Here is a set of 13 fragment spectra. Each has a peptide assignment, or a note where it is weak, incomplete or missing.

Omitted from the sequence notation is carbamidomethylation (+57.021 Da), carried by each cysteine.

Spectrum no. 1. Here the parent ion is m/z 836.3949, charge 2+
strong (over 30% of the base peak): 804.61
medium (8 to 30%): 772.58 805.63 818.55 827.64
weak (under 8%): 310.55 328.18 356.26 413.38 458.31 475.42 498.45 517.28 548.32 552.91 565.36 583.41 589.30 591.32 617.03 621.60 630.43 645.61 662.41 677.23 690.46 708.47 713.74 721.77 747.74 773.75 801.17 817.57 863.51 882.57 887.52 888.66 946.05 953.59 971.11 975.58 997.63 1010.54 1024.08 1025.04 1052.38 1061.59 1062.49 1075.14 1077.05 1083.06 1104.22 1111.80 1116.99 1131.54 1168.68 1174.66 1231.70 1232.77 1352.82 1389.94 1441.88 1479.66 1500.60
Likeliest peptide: [+42.0106]-MGPLGLDHM[+15.9949]ASSIER
How sure: 0.80
Fragment matches: 413.38 -> a4, 498.45 -> b5, 662.41 -> y6, 827.64 -> precursor-H2O²⁺, 863.51 -> b8, 1010.54 -> b9, 1061.59 -> y9, 1174.66 -> y10, 1231.70 -> y11, 1232.77 -> y11 iso1, 1441.88 -> y13

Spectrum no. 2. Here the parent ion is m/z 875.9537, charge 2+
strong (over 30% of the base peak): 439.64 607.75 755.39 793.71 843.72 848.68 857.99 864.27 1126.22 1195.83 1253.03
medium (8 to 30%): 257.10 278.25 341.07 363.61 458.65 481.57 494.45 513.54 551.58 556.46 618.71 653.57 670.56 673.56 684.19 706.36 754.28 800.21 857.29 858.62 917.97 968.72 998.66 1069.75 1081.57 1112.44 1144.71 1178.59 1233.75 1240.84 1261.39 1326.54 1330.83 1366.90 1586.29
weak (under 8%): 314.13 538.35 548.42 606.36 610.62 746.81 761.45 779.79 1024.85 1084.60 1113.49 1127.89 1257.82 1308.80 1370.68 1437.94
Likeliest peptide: [+26.0157]-SEAANGNLDFVLSFLK
How sure: 0.65
Fragment matches: 314.13 -> b3, 494.45 -> y4, 538.35 -> b6-H2O, 556.46 -> b6, 607.75 -> y5, 653.57 -> b7-NH3, 670.56 -> b7, 684.19 -> y12²⁺, 706.36 -> y6, 755.39 -> y14²⁺, 968.72 -> y8, 1081.57 -> y9, 1127.89 -> b11-NH3, 1144.71 -> b11, 1195.83 -> y10, 1240.84 -> b12-NH3, 1253.03 -> y11, 1257.82 -> b12, 1366.90 -> y12, 1437.94 -> y13

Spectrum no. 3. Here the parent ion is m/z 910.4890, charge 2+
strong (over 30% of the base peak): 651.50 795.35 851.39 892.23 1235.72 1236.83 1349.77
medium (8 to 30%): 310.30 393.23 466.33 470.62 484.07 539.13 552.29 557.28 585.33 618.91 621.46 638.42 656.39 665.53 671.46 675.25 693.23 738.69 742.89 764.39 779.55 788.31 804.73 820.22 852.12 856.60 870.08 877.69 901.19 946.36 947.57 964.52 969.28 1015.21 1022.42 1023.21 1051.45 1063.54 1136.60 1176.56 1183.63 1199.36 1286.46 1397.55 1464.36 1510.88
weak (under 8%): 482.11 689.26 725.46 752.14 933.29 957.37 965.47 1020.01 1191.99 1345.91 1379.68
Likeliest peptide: LVE[+14.0157]DNPSSLSLVEIYK
How sure: 0.80
Not ruled out: LVED[+14.0157]NPSSLSLVEIYK, probability 0.10
The fragments leave the site open.
Fragment matches (best match): 310.30 -> y2, 552.29 -> y4, 557.28 -> a5, 585.33 -> b5, 651.50 -> y5, 665.53 -> b6-NH3, 752.14 -> b7-NH3, 764.39 -> y6, 795.35 -> y14-H2O²⁺, 804.73 -> y14²⁺, 851.39 -> y7, 856.60 -> b8, 947.57 -> y8-NH3, 964.52 -> y8, 965.47 -> y8 iso1, 1051.45 -> y9, 1235.72 -> y11, 1236.83 -> y11 iso1, 1349.77 -> y12, 1379.68 -> b13-H2O, 1510.88 -> b14

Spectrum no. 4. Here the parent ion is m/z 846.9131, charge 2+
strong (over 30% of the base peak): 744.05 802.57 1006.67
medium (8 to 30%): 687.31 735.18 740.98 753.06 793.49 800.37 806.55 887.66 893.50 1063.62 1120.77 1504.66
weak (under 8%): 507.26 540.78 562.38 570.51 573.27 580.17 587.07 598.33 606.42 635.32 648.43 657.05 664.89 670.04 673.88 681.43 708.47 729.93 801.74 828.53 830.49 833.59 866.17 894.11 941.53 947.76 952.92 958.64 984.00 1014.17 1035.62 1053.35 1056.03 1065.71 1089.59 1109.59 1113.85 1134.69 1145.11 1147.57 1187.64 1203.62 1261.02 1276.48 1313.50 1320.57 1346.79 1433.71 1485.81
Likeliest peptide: [+26.0157]-RYASGSSASLGGPESAVA
How sure: 0.75
Fragment matches: 573.27 -> y6, 648.43 -> b6, 687.31 -> y8, 735.18 -> b7, 744.05 -> b16-H2O²⁺, 753.06 -> b16²⁺, 793.49 -> b17-H2O²⁺, 800.37 -> y9, 802.57 -> b17²⁺, 806.55 -> b8, 887.66 -> y10, 893.50 -> b9, 958.64 -> y11, 1006.67 -> b10, 1035.62 -> a11, 1063.62 -> b11, 1120.77 -> b12, 1346.79 -> b14, 1433.71 -> b15, 1504.66 -> b16

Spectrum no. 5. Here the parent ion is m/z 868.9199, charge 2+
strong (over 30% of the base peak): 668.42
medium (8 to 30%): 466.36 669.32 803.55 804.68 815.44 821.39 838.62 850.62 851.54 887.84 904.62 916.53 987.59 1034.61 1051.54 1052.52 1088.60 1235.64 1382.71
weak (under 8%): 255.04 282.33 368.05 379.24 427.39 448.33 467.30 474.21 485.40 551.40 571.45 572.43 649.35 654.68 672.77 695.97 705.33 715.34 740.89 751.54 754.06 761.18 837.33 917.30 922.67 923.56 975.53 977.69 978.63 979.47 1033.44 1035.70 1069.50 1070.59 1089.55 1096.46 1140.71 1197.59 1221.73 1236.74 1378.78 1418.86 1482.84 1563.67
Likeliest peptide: no confident match

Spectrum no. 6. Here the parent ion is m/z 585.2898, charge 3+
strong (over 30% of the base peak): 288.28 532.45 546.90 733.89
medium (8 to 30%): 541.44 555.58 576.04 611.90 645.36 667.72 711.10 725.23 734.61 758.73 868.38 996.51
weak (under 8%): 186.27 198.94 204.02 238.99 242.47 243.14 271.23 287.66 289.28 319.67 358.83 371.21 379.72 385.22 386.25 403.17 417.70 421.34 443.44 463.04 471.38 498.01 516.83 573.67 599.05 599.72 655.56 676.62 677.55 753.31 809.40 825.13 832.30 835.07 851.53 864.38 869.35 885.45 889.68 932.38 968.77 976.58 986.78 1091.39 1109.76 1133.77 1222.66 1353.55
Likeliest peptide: DW[+31.9898]SHYFKIIEDLR
How sure: 0.85
Fragment matches: 271.23 -> y2-NH3, 288.28 -> y2, 385.22 -> y3-H2O, 386.25 -> y3-NH3, 421.34 -> b3, 532.45 -> y4, 541.44 -> y12-NH3³⁺ or y12-H2O³⁺, 555.58 -> b8²⁺, 599.05 -> y9²⁺, 611.90 -> b9²⁺, 645.36 -> y5, 667.72 -> y10²⁺ or b10-H2O²⁺, 676.62 -> b10²⁺, 711.10 -> y11²⁺, 725.23 -> b11-H2O²⁺ or b11-NH3²⁺, 733.89 -> b11²⁺, 868.38 -> b6, 869.35 -> b6 iso1, 996.51 -> b7, 1109.76 -> b8, 1222.66 -> b9

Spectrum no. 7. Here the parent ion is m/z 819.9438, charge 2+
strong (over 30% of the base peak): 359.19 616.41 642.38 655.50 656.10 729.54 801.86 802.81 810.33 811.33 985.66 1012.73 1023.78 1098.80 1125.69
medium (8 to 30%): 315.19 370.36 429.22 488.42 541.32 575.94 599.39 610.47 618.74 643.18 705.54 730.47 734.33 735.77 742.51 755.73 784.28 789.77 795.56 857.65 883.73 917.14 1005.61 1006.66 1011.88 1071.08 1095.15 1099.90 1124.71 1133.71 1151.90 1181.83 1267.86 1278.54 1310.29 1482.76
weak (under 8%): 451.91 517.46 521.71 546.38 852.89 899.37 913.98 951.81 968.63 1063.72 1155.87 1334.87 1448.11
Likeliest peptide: [+26.0157]-EAEGQLQKLQEALR
How sure: 0.85
Fragment matches: 359.19 -> y3, 488.42 -> y4, 541.32 -> b5, 599.39 -> y5-NH3, 616.41 -> y5, 642.38 -> y11²⁺, 729.54 -> y6, 730.47 -> y6 iso1, 742.51 -> y13²⁺, 857.65 -> y7, 968.63 -> y8-NH3, 985.66 -> y8, 1005.61 -> b9-H2O, 1006.66 -> b9-NH3, 1023.78 -> b9, 1098.80 -> y9, 1099.90 -> y9 iso1, 1133.71 -> b10-H2O, 1334.87 -> b12-NH3

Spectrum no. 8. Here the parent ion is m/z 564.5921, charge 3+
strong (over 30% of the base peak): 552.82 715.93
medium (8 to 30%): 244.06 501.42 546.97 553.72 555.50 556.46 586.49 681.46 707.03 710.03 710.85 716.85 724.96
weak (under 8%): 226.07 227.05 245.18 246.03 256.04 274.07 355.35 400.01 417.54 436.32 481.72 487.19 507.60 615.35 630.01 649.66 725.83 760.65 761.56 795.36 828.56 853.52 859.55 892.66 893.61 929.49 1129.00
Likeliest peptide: DGTGW[+3.9949]ANKQDQQDPK
How sure: 0.85
Fragment matches: 226.07 -> y2-H2O, 244.06 -> y2, 256.04 -> b3-H2O, 274.07 -> b3, 481.72 -> b9²⁺, 487.19 -> y4, 501.42 -> y13-H2O³⁺, 507.60 -> y13³⁺, 586.49 -> y10²⁺, 615.35 -> y5, 681.46 -> y11²⁺, 710.03 -> y12²⁺, 715.93 -> b13-H2O²⁺, 724.96 -> b13²⁺, 760.65 -> y13²⁺

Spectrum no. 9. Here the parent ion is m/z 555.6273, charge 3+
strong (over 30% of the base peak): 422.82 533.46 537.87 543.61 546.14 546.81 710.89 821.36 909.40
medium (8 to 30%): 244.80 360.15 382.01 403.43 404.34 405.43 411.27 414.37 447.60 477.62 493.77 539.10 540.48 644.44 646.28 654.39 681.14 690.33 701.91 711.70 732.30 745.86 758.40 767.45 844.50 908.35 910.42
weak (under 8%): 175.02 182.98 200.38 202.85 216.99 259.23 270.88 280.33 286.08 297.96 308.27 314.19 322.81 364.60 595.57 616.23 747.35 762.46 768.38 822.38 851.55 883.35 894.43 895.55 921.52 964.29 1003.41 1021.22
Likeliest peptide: MLETKW[+31.9898]SLLQQQK
How sure: 0.90
Fragment matches: 322.81 -> y5²⁺, 411.27 -> b6²⁺, 422.82 -> y7²⁺, 644.44 -> y5, 646.28 -> y10²⁺, 701.91 -> y11-H2O²⁺, 710.89 -> y11²⁺, 758.40 -> y12-H2O²⁺, 767.45 -> y12²⁺, 821.36 -> b6, 822.38 -> b6 iso1, 844.50 -> y7, 908.35 -> b7

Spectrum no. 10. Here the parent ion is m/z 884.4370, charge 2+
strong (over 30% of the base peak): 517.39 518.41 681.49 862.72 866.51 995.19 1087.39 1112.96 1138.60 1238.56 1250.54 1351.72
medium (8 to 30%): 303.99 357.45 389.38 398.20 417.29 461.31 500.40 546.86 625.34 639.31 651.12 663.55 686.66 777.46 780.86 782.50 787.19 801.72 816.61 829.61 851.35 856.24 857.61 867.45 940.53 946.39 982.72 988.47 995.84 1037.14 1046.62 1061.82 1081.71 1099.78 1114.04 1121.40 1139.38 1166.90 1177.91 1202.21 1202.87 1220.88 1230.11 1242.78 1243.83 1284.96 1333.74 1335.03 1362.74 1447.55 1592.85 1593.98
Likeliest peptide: [+26.0157]-NYILDQTNVYGSAQR
How sure: 0.90
Fragment matches: 303.99 -> b2, 389.38 -> a3, 417.29 -> b3, 461.31 -> y4, 518.41 -> y5, 681.49 -> y6, 988.47 -> b8, 995.19 -> y9, 1087.39 -> b9, 1238.56 -> y11, 1250.54 -> b10, 1351.72 -> y12, 1447.55 -> b13-H2O or y13-NH3

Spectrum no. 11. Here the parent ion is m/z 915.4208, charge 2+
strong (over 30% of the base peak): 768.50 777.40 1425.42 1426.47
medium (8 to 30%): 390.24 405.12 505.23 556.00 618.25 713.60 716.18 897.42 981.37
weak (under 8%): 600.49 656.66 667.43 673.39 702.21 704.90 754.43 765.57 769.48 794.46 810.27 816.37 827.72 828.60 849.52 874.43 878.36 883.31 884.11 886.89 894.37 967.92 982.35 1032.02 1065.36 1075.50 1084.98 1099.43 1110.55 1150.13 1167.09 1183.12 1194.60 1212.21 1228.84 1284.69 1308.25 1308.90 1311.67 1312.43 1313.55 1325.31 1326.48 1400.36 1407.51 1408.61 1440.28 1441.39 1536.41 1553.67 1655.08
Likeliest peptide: YIQPW[+31.9898]ESEFIDSQR
How sure: 0.90
Fragment matches: 390.24 -> y3, 405.12 -> b3, 505.23 -> y4, 556.00 -> y9²⁺, 618.25 -> y5, 702.21 -> b5-H2O, 713.60 -> y11²⁺, 768.50 -> y12-H2O²⁺, 777.40 -> y12²⁺, 894.37 -> y7, 981.37 -> y8, 982.35 -> y8 iso1, 1065.36 -> b8, 1110.55 -> y9, 1407.51 -> y11-H2O, 1425.42 -> y11, 1426.47 -> y11 iso1, 1553.67 -> y12

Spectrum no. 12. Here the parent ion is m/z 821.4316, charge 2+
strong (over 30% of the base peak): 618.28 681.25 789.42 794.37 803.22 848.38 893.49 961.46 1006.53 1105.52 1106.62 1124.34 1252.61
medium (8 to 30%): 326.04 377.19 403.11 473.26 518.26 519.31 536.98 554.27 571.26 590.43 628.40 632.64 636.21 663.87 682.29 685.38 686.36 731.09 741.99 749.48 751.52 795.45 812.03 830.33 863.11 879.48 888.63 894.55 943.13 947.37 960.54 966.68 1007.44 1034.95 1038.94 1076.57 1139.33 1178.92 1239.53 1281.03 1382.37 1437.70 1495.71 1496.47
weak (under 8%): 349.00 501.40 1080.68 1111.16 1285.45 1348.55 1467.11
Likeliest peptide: GM[+15.9949]GGAFVLVLYDE[+14.0157]IK
How sure: 0.65
Not ruled out: GM[+15.9949]GGAFVLVLYDE[+14.0157]LK, probability 0.25
The I/L forms fit the peaks equally well.
Fragment matches (best match): 403.11 -> y3, 518.26 -> y4, 618.28 -> b7-H2O or y10-H2O²⁺, 636.21 -> b7, 681.25 -> y5, 682.29 -> y5 iso1, 794.37 -> y6, 795.45 -> y6 iso1, 830.33 -> b9-H2O, 848.38 -> b9, 893.49 -> y7, 894.55 -> y7 iso1, 961.46 -> b10, 1006.53 -> y8, 1007.44 -> y8 iso1, 1105.52 -> y9, 1106.62 -> y9 iso1, 1239.53 -> b12, 1252.61 -> y10, 1437.70 -> y13, 1495.71 -> b14

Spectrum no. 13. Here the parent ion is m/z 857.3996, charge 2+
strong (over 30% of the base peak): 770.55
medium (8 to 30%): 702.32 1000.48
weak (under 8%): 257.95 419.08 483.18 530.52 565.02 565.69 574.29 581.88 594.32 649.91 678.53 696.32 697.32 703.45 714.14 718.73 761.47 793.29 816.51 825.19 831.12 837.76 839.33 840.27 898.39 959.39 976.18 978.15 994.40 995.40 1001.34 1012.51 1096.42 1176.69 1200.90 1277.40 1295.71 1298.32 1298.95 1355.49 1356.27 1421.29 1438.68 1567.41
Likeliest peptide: SSPSGPSNPSNPSVE[+14.0157]EK
How sure: 0.75
Not ruled out: SSPSGPSNPSNPSVEE[+14.0157]K, probability 0.10
The fragments leave the site open.
Fragment matches (best match): 419.08 -> y3, 649.91 -> y12²⁺, 678.53 -> y13²⁺, 696.32 -> b8-H2O, 702.32 -> y6, 703.45 -> y6 iso1, 761.47 -> y15-H2O²⁺, 770.55 -> y15²⁺, 793.29 -> b9-H2O, 816.51 -> y7, 898.39 -> b10, 994.40 -> b11-H2O, 1000.48 -> y9, 1001.34 -> y9 iso1, 1012.51 -> b11, 1295.71 -> b14, 1438.68 -> b15

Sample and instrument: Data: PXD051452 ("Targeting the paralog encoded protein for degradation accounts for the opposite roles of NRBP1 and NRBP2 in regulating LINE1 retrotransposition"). The material is from Homo sapiens. Protease for the digest: trypsin. Fragment m/z values are accurate only to about 0.5.